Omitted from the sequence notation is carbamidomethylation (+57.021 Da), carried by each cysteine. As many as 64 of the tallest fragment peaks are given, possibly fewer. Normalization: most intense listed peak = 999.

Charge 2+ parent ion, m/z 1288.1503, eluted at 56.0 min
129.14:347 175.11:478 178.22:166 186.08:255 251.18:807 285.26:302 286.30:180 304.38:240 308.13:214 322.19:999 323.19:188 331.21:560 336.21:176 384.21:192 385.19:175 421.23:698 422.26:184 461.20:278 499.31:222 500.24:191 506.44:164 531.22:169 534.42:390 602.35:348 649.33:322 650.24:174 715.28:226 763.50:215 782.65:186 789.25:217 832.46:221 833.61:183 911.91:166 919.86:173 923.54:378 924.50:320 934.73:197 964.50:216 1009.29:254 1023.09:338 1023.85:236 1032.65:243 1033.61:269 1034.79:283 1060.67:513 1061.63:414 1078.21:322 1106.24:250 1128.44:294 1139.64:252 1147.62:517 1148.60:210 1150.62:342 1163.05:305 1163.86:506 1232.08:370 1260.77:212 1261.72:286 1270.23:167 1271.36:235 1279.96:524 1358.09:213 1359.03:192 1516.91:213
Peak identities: y1 at 175.11, y3 at 331.21, y5 at 531.22, y6 at 602.35, y8 at 832.46, y11 at 1147.62, y12 at 1260.77, y20^2+ at 1078.21, y22^2+ at 1163.05, y23^2+ at 1232.08, b2 at 251.18, b3 at 322.19, b4 at 421.23, b5 at 534.42, b6 at 649.33, b7 at 763.50, b8 at 923.54, b9 at 1060.67, b19^2+ at 1023.09, b10-18 at 1139.64, a5 at 506.44, b4 M+1 at 422.26, b6 M+1 at 650.24, b9 M+1 at 1061.63, y11 M+1 at 1148.60
Best hit: LHAVLDNCHPSAILTTTEAAEGVR [near certain, 99%]
Modifications: only the fixed ones; Chemical formula: C109H179N33O37S; Calculated monoisotopic mass: 2574.2860 Da; Error: +0.0 ppm; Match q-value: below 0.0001; Protein: Long-chain-fatty-acid--AMP ligase FadD32 (fadD32, A0R618); Residues: 119-142; Observed mass: 2574.286 Da

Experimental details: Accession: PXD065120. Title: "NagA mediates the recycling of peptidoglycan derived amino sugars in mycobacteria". The sample was sourced from Mycolicibacterium smegmatis. Recorded for this sample: material: whole cells; medium: Middlebrook 7H9; time: mid-exponential phase (OD600 0.8); genotype: wild type. Digestion enzyme: trypsin. Spectra were acquired on Orbitrap Fusion. Low-resolution MS/MS; allow 0.5 m/z on fragment masses.